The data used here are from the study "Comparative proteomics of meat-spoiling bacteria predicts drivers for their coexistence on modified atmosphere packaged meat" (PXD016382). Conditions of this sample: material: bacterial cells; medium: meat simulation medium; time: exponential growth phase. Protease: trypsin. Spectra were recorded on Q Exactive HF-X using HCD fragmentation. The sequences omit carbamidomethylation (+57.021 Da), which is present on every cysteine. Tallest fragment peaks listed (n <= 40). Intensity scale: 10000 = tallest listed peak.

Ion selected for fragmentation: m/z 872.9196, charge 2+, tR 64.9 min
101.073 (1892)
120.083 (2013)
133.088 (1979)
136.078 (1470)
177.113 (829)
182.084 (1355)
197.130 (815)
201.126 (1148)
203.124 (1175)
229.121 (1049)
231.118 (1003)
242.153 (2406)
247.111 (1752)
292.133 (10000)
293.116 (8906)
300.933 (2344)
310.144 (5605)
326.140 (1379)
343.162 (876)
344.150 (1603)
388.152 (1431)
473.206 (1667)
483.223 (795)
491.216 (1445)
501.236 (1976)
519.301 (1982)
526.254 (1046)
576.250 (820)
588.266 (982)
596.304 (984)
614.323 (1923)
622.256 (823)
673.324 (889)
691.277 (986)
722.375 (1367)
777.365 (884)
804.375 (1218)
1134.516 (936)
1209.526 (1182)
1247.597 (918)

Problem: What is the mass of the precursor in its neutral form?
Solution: 1743.825 Da, from (m/z − 1.00728) × 2.

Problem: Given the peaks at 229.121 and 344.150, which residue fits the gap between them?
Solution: With a residue mass of 115.027, aspartate (D) matches the gap of 115.029.

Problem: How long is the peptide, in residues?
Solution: The peptide has 15 residues.

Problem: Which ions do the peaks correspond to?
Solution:
y1: 182.084
y2: 310.144
b2: 229.121
b3: 344.150
b4: 491.216
b5: 622.256
b11: 1209.526
y2-H2O: 292.133
y2-NH3: 293.116
b3-H2O: 326.140
b4-H2O: 473.206
b7-H2O: 804.375
a2: 201.126
internal-IQ: 242.153
internal-GTND: 388.152
Imm-Q: 101.073
Imm-F: 120.083
Imm-Y: 136.078

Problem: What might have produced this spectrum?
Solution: EVDFMSIGTNDLIQY, 99%

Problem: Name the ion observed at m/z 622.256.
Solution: The ion at m/z 622.256 is b5, corresponding to the first 5 residues (EVDFM), charge 1+.

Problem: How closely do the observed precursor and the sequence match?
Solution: The expected m/z is 872.9086, making the error +12.7 ppm.